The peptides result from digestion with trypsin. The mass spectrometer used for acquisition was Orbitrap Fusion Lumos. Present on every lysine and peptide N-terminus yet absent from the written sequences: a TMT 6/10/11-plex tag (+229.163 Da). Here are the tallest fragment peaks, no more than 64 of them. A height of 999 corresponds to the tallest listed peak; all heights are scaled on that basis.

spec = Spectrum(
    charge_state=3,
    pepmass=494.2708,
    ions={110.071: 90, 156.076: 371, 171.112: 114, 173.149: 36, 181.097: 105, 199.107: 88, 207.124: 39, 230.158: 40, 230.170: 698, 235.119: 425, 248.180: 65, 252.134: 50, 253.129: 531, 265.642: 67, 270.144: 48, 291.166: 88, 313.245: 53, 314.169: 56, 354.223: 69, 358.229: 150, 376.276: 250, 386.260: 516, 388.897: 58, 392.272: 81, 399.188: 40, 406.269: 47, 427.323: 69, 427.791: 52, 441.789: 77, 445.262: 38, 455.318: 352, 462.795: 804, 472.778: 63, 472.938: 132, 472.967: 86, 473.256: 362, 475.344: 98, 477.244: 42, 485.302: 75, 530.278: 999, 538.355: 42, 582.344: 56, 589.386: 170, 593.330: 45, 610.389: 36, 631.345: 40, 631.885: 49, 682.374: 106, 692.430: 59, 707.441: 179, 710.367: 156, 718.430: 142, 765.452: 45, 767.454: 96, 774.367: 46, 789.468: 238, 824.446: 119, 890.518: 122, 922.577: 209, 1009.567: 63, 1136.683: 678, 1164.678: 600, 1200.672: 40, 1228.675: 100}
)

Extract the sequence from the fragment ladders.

Charge 3+ and m/z 494.2708 put the neutral mass of the precursor at 1479.791 Da.

y-ion series, C-terminus onward, starting at 19.018 (water plus a proton):
y1 156.076: +137.058 = H
y2 253.129: +97.053 = P
y3 610.389: +357.260 = K(+229.16)
y4 707.441: +97.052 = P
Last y -> MH+ (whole peptide): 773.36 = residues not identified by this step

b series read N-terminus first; origin at a proton (1.007):
b1 358.229: +357.222 = Q with the terminal +229.16
b2 473.256: +115.027 = D
b3 530.278: +57.022 = G
b5 774.367: +244.089 = perhaps D + E, or M(+15.99) + P (order unknown)
b7 1228.675: +454.308 = perhaps K(+229.16) + P (order unknown)
End of the b ladder to MH+ - H2O: 234.11 = perhaps A + Y, or F + S, or H + P (order unknown)

From these steps alone: QDG{244.089}PKPH.

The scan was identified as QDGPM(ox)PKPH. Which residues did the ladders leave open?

PM(ox) accounts for the 244.089 gap (calc. 244.088).
Total: 1479.791 Da calculated, 1479.791 Da from the precursor.

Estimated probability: 0.95
Peak assignments: 156.076 y1 | 253.129 y2 | 610.389 y3 | 707.441 y4 | 354.223 y4^2 | 358.229 b1 | 473.256 b2 | 530.278 b3 | 774.367 b5 | 1228.675 b7 | 235.119 y2-18 | 710.367 b5-64 | 1164.678 b7-64 | 445.262 a2 | 472.938 prec-64^3 | 110.071 immonium H | 230.170 intact tag